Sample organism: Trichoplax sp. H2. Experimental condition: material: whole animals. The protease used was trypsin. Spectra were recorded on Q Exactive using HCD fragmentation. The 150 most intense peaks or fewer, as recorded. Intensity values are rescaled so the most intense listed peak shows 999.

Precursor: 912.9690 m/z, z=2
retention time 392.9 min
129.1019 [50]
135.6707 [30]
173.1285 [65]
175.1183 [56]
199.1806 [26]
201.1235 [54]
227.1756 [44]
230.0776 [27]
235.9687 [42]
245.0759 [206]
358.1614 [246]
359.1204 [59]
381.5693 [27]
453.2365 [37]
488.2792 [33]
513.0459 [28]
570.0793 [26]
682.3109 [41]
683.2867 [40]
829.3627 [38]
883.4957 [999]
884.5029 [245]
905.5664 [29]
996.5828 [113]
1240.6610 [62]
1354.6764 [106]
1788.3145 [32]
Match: EDLLNDEIPNIAEALR, confident
Formula: C78H129N21O29 | Monoisotopic mass: 1823.9265 Da | Precursor error: -1.7 ppm | Matched intensity: 86% | Cleavages seen: 8 of 15 | Protein: Cytochrome b-c1 complex subunit 7 (TRIADDRAFT_63961, B3RYH5) | Order not shown by the fragments: E1-D2, D6-E7, P9-A12, E13-L15
Peak annotations: y1 (175.1183), LL-CO internal (199.1806), LL internal (227.1756), ND internal (230.0776), b2 (245.0759), b3 (358.1614), NDE internal (359.1204), b4-H2O (453.2365), y4 (488.2792), b6-H2O (682.3109), b6-NH3 (683.2867), b7 (829.3627), y8 (883.4957), y8 isotope (884.5029), y9 (996.5828), y11 (1240.6610), y12 (1354.6764)